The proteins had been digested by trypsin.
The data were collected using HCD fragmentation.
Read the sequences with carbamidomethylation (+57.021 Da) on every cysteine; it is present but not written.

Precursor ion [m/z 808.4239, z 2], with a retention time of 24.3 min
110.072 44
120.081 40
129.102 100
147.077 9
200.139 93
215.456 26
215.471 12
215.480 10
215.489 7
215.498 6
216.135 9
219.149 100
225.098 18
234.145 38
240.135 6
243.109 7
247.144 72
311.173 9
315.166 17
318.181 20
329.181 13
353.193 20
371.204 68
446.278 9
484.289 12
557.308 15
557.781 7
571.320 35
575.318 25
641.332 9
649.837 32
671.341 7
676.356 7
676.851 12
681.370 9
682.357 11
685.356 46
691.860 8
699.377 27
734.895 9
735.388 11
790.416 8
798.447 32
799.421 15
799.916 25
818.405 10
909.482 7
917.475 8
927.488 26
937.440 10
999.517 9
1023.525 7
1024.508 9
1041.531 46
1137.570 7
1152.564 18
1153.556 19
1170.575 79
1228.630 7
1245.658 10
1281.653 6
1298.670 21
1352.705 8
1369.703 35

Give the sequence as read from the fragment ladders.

Charge 2+ and m/z 808.4239 put the neutral mass of the precursor at 1614.833 Da.

y ladder, read from the C-terminal end, beginning with water plus a proton (19.018):
y2 234.145: +215.127 = a gap that could be K + S
y3 371.204: +137.059 = H
y4 484.289: +113.085 = L/I
y5 571.320: +87.031 = S
y6 699.377: +128.057 = Q
y7 798.447: +99.070 = V
y8 927.488: +129.041 = E
y9 1041.531: +114.043 = N
y10 1170.575: +129.044 = E
y11 1298.670: +128.095 = K
y12 1369.703: +71.033 = A
Final y -> MH+: 246.14 = a gap that could be F + V

Take a proton (1.007) as the start and read the b series from the N-terminus:
b2 247.144: +246.137 = a gap that could be F + V
b3 318.181: +71.037 = A
b4 446.278: +128.097 = K
b5 575.318: +129.040 = E
b7 818.405: +243.087 = a gap that could be D + Q, or E + N, or G + W
b8 917.475: +99.070 = V
b(n) 1245.658: +328.183 = unidentified residues
From: last b ion; to: whole peptide (MH+ - H2O); difference: 352.17 = unidentified residues

Partial sequence: [246.137 Da]AKENEVQSLH[215.127 Da]. Read L as L or I.

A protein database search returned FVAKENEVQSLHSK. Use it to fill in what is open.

Gap 246.137 -> FV (246.137)
Gap 215.127 -> SK (215.127)
The peptide's calculated mass is 1614.837 Da.

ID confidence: 99%
Fragment matches: 129.102 y1-H2O | 219.149 a2 | 200.139 int AK | 1170.575 y10 | 247.144 b2 | 371.204 y3 | 1041.531 y9 | 685.356 y12^2 | 110.072 imm. H | 120.081 imm. F | 234.145 y2 | 571.320 y5 | 1369.703 y12 | 649.837 y11^2 | 798.447 y7 | 699.377 y6 | 927.488 y8 | 575.318 b5 | 799.916 precursor-NH3^2 | 1298.670 y11 | 318.181 b3 | 353.193 y3-H2O | 1153.556 y10-NH3 | 1152.564 y10-H2O | 225.098 int HS | 315.166 int VQS | 557.308 b5-H2O | 799.421 precursor-H2O^2 | 329.181 int AKE | 676.851 y12-NH3^2 | 484.289 y4 | 682.357 y6-NH3 | 1245.658 b11 | 818.405 b7 | 216.135 y2-H2O | 734.895 y13^2 | 1024.508 y9-NH3 | 681.370 y6-H2O | 446.278 b4 | 311.173 int AKE-H2O | 691.860 b12^2 | 917.475 b8 | 1023.525 y9-H2O | 676.356 y12-H2O^2 | 909.482 y8-H2O | 1228.630 b11-NH3 | 557.781 b10-H2O^2 | 1281.653 y11-NH3